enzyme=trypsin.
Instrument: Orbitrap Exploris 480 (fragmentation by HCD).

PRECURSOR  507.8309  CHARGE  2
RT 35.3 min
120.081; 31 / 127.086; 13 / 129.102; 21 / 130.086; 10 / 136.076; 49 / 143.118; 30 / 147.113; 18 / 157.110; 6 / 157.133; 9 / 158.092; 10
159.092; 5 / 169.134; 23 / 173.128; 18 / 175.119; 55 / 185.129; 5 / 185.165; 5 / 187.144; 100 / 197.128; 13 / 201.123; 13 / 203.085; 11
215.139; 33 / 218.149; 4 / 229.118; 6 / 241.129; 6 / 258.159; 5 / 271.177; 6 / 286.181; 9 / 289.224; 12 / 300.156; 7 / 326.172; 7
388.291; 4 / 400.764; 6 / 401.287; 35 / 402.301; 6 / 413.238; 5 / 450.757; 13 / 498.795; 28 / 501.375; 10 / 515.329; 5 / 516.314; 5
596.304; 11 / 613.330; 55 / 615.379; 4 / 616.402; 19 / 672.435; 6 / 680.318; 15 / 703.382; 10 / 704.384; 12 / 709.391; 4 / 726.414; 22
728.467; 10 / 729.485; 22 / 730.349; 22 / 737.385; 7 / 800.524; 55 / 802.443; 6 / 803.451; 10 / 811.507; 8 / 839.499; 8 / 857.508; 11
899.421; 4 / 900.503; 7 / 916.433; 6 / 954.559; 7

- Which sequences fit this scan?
  TLALDIVK[Methyl]K
Estimated confidence: 0.90

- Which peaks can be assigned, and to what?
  {"147.113": "y1", "289.224": "y2", "388.291": "y3", "501.375": "y4", "616.402": "y5", "729.485": "y6", "800.524": "y7", "400.764": "y7 2+", "215.139": "b2", "129.102": "y1-H2O", "130.086": "y1-NH3", "197.128": "b2-H2O", "187.144": "a2", "300.156": "internal ALD", "413.238": "internal LALD"}

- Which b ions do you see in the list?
  b2.

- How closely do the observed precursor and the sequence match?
  The m/z should be 507.8315 in theory, so the error is -1.2 ppm.

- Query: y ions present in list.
  y1, y2, y3, y4, y5, y6 and y7.